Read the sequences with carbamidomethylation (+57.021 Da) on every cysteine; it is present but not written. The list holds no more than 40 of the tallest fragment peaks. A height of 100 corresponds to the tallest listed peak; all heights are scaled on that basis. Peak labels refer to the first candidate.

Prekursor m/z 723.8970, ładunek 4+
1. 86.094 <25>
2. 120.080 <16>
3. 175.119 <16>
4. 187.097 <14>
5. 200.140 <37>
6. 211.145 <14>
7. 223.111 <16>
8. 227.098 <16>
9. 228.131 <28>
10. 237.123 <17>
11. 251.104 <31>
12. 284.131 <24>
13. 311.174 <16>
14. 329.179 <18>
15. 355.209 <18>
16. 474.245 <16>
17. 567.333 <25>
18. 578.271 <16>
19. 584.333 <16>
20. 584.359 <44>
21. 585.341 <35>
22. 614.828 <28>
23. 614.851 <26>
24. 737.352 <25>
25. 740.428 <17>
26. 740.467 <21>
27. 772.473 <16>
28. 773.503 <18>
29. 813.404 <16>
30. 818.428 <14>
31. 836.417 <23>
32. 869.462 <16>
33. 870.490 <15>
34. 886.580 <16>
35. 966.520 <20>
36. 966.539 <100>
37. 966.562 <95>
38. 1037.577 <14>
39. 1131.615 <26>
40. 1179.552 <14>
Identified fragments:
175.119  y1+ +R
584.359  y5+
740.428  y7+ +GV
966.539  y9+ +PE
1037.577  y10+ +A
228.131  b2+ +NL
329.179  b3+ +T
567.333  y5-NH3+
311.174  b3-H2O+
200.140  a2+
86.094  Imm-L/I
120.080  Imm-F
Candidates, best first:
  NLTYFGVVHGPSAQLLSAAPEGVPLAQR 0.90
Modifications: none | Monoisotopic mass: 2891.5294 Da | Precursor mass error: +10.2 ppm | Bonds covered: 7 of 27 | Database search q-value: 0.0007 | Source protein: WD repeat-containing protein 54 (WDR54, Q9H977) | Taxon: Homo sapiens | Observed mass: 2891.559 Da | Order not shown by the fragments: N1-L2, Y4-A18, P20-E21, G22-V23, P24-Q27

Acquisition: The biological source of the sample is Homo sapiens. Experimental condition: strain: 414C2 induced pluripotent stem cell line; material: cells. Digestion of the proteins employed trypsin. Instrument | TripleTOF 5600.